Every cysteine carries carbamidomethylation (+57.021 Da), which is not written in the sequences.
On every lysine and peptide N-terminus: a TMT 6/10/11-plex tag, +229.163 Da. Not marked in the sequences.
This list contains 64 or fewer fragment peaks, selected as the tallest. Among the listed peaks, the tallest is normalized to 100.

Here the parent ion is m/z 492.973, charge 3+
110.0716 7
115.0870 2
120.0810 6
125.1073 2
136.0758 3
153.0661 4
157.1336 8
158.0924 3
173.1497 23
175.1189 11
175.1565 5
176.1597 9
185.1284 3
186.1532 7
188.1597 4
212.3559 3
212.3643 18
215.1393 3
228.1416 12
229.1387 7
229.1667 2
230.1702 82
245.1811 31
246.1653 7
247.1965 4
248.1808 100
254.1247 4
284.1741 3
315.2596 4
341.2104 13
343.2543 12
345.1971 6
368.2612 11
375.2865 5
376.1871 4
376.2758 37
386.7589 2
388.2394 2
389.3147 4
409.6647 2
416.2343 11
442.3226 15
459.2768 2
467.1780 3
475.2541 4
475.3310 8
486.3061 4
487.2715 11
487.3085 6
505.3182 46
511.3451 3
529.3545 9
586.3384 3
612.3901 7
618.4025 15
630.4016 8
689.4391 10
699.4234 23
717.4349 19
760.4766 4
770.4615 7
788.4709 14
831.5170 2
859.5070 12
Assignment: IVSTSAALEK
Posterior probability: 99%
Monoisotopic mass: 1475.8965 Da
Share of listed intensity explained: 46%
Backbone bonds with an ion: 9 of 9
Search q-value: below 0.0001
Source protein: Large ribosomal subunit protein uL4 (rplD, Q31L08)
Protein positions: 194-203
Order not fixed by the main ion series: none
Peak assignments:
230.1702  intact tag
315.2596  a1
343.2543  b1
376.2758  y1
442.3226  b2
487.3085  y2-H2O
505.3182  y2
511.3451  b3-H2O
529.3545  b3
612.3901  b4-H2O
618.4025  y3
630.4016  b4
689.4391  y4
699.4234  b5-H2O
717.4349  b5
760.4766  y5
770.4615  b6-H2O
788.4709  b6
831.5170  a7
859.5070  b7

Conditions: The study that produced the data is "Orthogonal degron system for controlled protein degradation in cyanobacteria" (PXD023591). Sample from Synechococcus elongatus PCC 7942 = FACHB-805. Recorded for this sample: strain: PCC 7942; method: TMT labelling, nanoLC-MS/MS Q Exactive HF-X, HCD DDA; mixed conditions: uninduced, 2 h induced, 4 h induced degron system (3 replicates each). For digestion, trypsin was used.